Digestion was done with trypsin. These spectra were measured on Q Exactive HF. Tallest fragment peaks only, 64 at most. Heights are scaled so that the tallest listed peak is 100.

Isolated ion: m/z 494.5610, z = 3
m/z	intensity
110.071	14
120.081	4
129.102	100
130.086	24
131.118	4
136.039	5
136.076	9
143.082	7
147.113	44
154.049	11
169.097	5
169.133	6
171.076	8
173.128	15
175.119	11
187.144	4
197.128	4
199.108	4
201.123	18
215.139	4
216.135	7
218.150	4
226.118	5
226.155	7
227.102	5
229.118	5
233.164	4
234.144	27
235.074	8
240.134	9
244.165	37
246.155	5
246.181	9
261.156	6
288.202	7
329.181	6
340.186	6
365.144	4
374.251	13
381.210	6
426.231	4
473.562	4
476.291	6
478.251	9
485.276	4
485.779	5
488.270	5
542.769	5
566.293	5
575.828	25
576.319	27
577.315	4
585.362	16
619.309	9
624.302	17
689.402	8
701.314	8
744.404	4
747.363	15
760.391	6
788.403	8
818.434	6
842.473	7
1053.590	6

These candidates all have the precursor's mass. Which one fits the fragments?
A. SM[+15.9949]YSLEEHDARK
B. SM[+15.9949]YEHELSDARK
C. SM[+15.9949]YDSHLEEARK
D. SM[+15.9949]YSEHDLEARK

Pick B, SM[+15.9949]YEHELSDARK. In terms of matched b and y ions, the counts are 5 for A, 7 for B, 5 for C and 5 for D.

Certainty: confident
Interpreted peaks: 110.07 -> imm H | 129.10 -> y1-18 | 130.09 -> y1-17 | 136.08 -> imm Y | 147.11 -> y1 | 171.08 -> b2-64 | 235.07 -> b2 | 374.25 -> y3 | 478.25 -> y8(2+) | 542.77 -> y9(2+) | 624.30 -> y10(2+) | 818.43 -> y7
Probable second peptide in the scan: KEAPPNEKPEIVK, 3+, precursor 493.61. Ions: 246.18 -> y2 | 329.18 -> b3 | 426.23 -> b4 | 585.36 -> y5 | 1053.59 -> y9